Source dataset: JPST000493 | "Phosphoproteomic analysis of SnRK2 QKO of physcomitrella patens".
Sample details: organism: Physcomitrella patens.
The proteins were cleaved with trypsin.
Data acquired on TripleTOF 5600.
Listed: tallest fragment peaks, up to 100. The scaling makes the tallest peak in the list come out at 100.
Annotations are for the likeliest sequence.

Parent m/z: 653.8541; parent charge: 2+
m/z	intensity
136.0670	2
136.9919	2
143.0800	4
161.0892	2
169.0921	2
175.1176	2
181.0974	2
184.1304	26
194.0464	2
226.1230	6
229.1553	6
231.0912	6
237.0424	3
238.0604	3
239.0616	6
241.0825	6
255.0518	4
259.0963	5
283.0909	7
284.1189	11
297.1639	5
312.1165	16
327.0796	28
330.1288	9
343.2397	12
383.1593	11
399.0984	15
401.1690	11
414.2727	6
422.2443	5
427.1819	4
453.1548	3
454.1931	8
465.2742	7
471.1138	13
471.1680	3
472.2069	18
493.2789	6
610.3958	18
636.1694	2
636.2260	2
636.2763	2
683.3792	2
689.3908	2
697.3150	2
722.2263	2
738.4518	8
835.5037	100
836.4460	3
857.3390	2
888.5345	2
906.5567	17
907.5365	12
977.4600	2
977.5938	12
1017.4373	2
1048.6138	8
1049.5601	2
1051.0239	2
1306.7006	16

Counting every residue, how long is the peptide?
Number of residues: 14.

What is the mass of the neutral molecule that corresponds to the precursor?
The expression (m/z − 1.00728) × 2 evaluates to 1305.694 Da.

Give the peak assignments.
[(343.2397, "y3 +PVK"), (414.2727, "y4 +A"), (610.3958, "y6 +PV"), (738.4518, "y8 +GA"), (835.5037, "y9 +P"), (906.5567, "y10 +A"), (977.5938, "y11 +A"), (1048.6138, "y12 +A"), (259.0963, "b2 +EE"), (330.1288, "b3 +A"), (401.1690, "b4 +A"), (472.2069, "b5 +A"), (697.3150, "b8 +PGA"), (229.1553, "y2-NH3"), (241.0825, "b2-H2O"), (312.1165, "b3-H2O"), (383.1593, "b4-H2O"), (454.1931, "b5-H2O"), (1306.7006, "precursor"), (422.2443, "internal-PGAPV"), (493.2789, "internal-PGAPVA")]

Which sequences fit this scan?
EEAAAPGAPVAPVK
P(correct): 0.99
Other possibilities: n/a

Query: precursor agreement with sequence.
The m/z calculates to 653.8537, so the error is +0.6 ppm.

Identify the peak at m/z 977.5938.
m/z 977.5938 represents y11, namely the last 11 residues (AAPGAPVAPVK), charge 1+.